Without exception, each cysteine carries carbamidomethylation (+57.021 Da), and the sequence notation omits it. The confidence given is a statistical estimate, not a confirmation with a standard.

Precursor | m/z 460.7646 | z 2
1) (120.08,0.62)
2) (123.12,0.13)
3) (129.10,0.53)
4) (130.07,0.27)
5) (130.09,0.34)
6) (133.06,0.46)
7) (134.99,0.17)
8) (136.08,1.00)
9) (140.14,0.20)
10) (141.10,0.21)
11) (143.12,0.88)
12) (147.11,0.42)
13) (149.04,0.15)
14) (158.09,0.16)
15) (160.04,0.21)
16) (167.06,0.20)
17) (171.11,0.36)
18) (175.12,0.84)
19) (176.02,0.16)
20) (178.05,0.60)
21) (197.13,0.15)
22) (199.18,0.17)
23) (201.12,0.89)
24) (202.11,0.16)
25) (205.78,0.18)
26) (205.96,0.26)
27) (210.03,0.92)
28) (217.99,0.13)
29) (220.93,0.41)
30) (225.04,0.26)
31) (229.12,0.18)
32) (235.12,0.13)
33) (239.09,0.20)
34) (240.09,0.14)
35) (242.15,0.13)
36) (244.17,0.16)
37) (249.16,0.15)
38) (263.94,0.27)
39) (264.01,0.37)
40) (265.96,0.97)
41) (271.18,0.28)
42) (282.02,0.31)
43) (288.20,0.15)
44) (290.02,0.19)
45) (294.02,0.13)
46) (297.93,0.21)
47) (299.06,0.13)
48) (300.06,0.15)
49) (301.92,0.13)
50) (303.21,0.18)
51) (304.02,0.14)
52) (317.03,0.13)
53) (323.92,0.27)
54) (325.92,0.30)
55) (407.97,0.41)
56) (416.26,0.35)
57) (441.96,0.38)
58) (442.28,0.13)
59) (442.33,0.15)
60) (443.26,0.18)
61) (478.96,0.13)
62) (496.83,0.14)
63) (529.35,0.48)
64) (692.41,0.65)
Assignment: DLYLQLR (prob. 0.99)
Formula: C42H69N11O12
Calculated mass: 919.5127 Da
Precursor error: +2.1 ppm
Matched intensity: 25%
Bonds covered: 5 of 6
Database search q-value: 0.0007
Organism: Homo sapiens
Precursor neutral mass: 919.515 Da
Stretches of unproven order: D1-L2
Ion assignments:
m/z 175.12: y1+
m/z 288.20: y2+
m/z 416.26: y3+
m/z 529.35: y4+
m/z 692.41: y5+
m/z 229.12: b2+
m/z 158.09: y1-NH3+
m/z 271.18: y2-NH3+
m/z 201.12: a2+
m/z 136.08: imm Y

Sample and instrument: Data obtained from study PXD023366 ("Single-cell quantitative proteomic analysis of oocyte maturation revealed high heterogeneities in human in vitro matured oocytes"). The sample was sourced from Homo sapiens. Conditions of this sample: material: oocyte (single cell); time: germinal vesicle stage; treatment: none (immature). Protease: trypsin. Fragment spectra were generated by HCD and measured on Q Exactive HF.